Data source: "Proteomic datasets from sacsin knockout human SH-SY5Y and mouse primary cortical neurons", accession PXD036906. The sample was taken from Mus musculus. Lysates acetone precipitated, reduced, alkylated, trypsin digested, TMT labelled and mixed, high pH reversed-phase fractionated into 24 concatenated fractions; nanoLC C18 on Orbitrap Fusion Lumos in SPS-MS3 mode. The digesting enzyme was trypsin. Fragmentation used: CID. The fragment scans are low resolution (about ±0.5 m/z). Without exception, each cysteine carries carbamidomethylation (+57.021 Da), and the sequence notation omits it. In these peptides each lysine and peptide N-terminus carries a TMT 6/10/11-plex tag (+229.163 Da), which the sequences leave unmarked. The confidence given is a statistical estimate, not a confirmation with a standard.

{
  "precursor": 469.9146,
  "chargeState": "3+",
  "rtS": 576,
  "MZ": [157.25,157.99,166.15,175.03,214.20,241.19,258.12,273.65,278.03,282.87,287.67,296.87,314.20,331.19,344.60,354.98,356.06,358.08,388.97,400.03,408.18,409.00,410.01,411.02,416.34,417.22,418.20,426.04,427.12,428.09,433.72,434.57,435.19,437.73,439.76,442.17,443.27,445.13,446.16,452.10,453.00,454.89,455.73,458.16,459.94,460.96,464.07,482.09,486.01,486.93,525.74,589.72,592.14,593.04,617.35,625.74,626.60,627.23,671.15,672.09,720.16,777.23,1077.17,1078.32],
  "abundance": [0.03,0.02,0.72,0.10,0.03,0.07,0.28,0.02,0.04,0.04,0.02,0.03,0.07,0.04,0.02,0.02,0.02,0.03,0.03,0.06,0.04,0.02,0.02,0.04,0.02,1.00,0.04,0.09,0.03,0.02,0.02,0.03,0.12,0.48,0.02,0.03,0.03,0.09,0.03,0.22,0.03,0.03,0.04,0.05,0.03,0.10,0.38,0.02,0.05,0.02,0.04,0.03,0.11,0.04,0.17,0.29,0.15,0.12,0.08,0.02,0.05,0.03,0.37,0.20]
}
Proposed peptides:
* QSFQGQGDRR 0.99
PTMs: only the fixed ones
Chemical formula: C55[13C]4H95N20[15N]O19
Monoisotopic mass: 1406.7218 Da
Precursor error: +0.1 ppm
Share of listed intensity explained: 54%
Cleavages seen: 7 of 9
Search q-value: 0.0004
Species: Mus musculus
Neutral mass: 1406.722 Da
Interpreted peaks: 157.99 -> y1-NH3, 166.15 -> y2++, 175.03 -> y1, 331.19 -> y2, 344.60 -> y6++, 358.08 -> b1, 417.22 -> a2, 445.13 -> b2, 464.07 -> parent-H2O+++, 525.74 -> y9++, 592.14 -> b3, 593.04 -> b3 isotope, 617.35 -> b9++, 671.15 -> y6-NH3, 672.09 -> y6-NH3 isotope, 720.16 -> b4, 777.23 -> b5, 1077.17 -> b8, 1078.32 -> b8 isotope